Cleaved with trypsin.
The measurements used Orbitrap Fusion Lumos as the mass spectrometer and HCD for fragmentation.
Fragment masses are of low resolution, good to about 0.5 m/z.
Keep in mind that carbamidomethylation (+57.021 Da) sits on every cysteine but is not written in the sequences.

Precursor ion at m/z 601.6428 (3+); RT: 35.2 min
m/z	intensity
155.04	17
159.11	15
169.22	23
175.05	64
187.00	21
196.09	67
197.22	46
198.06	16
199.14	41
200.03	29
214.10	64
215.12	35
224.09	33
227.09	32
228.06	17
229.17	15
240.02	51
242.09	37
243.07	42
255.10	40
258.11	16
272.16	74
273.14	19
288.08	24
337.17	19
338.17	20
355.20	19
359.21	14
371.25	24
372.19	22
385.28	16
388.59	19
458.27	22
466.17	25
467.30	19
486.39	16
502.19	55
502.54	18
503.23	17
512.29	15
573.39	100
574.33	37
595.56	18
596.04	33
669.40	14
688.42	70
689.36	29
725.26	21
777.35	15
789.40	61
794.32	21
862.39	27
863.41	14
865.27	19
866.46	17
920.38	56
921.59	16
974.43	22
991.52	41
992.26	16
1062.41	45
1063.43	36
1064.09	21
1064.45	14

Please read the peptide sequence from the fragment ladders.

Precursor neutral mass is 1801.907 Da (m/z 601.6428, charge state 3+).

The y series goes from the C-terminus, and its starting value is water plus a proton (19.018):
y1 175.05: +156.03 = R
y2 272.16: +97.11 = P
y3 371.25: +99.09 = V
y4 502.19: +130.94 = M
y5 573.39: +71.20 = A
y6 688.42: +115.03 = D
y7 789.40: +100.98 = T
y8 920.38: +130.98 = M
y9 991.52: +71.14 = A
y10 1062.41: +70.89 = A
Interval from the last y ion to the full peptide (MH+): 740.50 = a gap of unknown composition

b ions, from the N-terminus, starting at a proton (1.007):
b2 242.09: +241.08 = a gap that fits K/Q + L/I (order open)
b3 355.20: +113.11 = L/I

Given the precursor mass, the b ion at 355.20 and the y ion at 1062.41 break bonds that are 386.31 apart: a gap of unknown composition

The steps fix [241.08]L[386.31]AAMTDAMVPR, where a mass stands for residues that they leave open. L stands for leucine or isoleucine, which have the same mass.

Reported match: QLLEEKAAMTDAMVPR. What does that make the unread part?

- QL: calculated 241.143, observed 241.08
- EEK: calculated 386.180, observed 386.31
Whole peptide: calculated 1801.907 Da, measured 1801.907.

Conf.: 99%
Labelled peaks: 573.39 is y5+ | 272.16 is y2+ | 688.42 is y6+ | 214.10 is a2+ | 175.05 is y1+ | 789.40 is y7+ | 920.38 is y8+ | 502.19 is y4+ | 1062.41 is y10+ | 991.52 is y9+ | 242.09 is b2+ | 574.33 is y5+ M+1 | 1063.43 is y10+ M+1 | 224.09 is b2-H2O+ | 689.36 is y6+ M+1 | 466.17 is b4-H2O+ | 371.25 is y3+ | 725.26 is y13++ | 794.32 is b7-H2O+ | 338.17 is b3-NH3+ | 355.20 is b3+ | 337.17 is b3-H2O+